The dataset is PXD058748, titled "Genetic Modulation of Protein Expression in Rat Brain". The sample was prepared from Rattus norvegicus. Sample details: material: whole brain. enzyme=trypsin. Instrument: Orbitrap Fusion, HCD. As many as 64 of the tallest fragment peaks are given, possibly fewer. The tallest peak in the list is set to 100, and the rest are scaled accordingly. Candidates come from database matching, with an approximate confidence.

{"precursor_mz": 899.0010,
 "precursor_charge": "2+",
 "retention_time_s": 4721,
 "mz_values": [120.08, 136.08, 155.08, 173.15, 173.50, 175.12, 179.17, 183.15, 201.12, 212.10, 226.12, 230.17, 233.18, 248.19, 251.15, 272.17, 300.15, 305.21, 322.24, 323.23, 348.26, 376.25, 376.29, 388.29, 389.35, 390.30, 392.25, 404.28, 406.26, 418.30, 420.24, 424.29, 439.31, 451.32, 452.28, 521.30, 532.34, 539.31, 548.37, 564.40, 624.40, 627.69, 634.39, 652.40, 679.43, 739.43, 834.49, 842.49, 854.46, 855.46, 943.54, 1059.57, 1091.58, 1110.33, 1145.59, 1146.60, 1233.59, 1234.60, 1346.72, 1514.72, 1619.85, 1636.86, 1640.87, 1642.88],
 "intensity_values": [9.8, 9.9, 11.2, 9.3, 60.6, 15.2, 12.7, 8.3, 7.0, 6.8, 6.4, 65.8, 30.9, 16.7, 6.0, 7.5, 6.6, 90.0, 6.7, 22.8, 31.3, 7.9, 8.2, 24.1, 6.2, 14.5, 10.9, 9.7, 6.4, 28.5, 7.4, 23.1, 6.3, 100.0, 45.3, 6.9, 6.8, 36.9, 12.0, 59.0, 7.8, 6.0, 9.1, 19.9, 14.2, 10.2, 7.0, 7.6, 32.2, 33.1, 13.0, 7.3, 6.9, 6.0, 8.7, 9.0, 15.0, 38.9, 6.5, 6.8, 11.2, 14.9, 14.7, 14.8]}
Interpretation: [TMTpro]-FSISDTYDLK[TMTpro]
Match confidence: 0.99
Molecular formula: C70[13C]14H131N13[15N]4O25 | Theoretical neutral mass: 1795.9853 Da | Protein match: Corticosteroid-binding globulin (Serpina6, P31211) | Species: Rattus norvegicus | Residues the ladder does not order: none
Fragment matches: 120.08 [imm(F)], 136.08 [imm(Y)], 305.21 [intact tag], 424.29 [a1], 451.32 [y1], 452.28 [b1], 521.30 [b2-H2O], 539.31 [b2], 564.40 [y2], 624.40 [a3], 634.39 [b3-H2O], 652.40 [b3], 679.43 [y3], 739.43 [b4], 842.49 [y4], 854.46 [b5], 855.46 [b5 M+1], 943.54 [y5], 1145.59 [y7], 1146.60 [y7 M+1], 1233.59 [b8]